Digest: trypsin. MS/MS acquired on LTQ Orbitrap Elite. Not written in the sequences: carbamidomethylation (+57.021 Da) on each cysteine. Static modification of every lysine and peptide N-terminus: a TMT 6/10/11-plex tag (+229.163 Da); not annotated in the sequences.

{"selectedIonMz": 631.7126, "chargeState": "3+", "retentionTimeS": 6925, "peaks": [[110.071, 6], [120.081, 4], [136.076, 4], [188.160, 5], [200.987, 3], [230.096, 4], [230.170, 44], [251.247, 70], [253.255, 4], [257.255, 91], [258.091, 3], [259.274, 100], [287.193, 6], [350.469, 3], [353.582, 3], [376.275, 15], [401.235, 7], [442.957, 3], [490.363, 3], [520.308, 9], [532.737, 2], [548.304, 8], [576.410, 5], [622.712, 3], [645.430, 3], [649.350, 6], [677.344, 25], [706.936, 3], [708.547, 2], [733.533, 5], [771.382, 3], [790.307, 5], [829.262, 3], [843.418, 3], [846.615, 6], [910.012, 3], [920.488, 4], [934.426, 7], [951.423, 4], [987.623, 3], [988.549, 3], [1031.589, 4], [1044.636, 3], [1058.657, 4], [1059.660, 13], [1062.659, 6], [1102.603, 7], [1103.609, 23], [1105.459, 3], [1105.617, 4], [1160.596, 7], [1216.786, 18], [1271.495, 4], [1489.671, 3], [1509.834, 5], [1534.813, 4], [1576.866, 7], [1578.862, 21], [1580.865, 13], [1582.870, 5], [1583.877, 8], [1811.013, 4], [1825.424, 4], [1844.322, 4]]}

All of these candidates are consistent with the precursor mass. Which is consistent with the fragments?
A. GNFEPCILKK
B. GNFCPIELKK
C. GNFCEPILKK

A; GNFEPCILKK. Tally of matched b and y ions: 10 for A, 7 for B and 8 for C.

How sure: 0.99
Peak labels: 120.081 = immonium F, 230.170 = intact tag, 287.193 = b1, 376.275 = y1, 401.235 = b2, 520.308 = a3, 548.304 = b3, 649.350 = a4, 677.344 = b4, 733.533 = y2, 846.615 = y3, 934.426 = b6, 1160.596 = b8, 1216.786 = y6